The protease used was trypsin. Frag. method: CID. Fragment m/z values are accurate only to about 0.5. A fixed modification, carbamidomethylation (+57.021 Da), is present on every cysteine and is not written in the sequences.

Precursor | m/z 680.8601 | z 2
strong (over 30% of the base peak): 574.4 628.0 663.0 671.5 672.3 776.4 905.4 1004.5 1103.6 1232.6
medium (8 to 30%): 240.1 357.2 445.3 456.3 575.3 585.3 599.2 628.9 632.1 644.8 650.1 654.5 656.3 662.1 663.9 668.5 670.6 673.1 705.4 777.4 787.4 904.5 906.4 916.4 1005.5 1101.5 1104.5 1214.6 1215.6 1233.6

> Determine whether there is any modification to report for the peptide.
Nope.

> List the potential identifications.
KEVVEAMEGQLK
Estimated probability: 0.99
Competing matches: -

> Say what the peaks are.
240.1: b2-H2O, 357.2: b3, 445.3: y4, 456.3: b4, 574.4: y5, 575.3: y5 13C, 585.3: b5, 656.3: b6, 672.3: prec-H2O²⁺, 705.4: y6, 776.4: y7, 777.4: y7 13C, 787.4: b7, 905.4: y8, 906.4: y8 13C, 916.4: b8, 1004.5: y9, 1005.5: y9 13C, 1101.5: b10, 1103.6: y10, 1104.5: y10 13C, 1214.6: b11, 1232.6: y11, 1233.6: y11 13C

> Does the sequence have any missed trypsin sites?
n = 1; after K1.

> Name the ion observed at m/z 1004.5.
The m/z 1004.5 peak is y9, meaning the last 9 residues (VEAMEGQLK), charge 1+.

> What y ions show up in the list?
y4, y5, y6, y7, y8, y9, y10 and y11.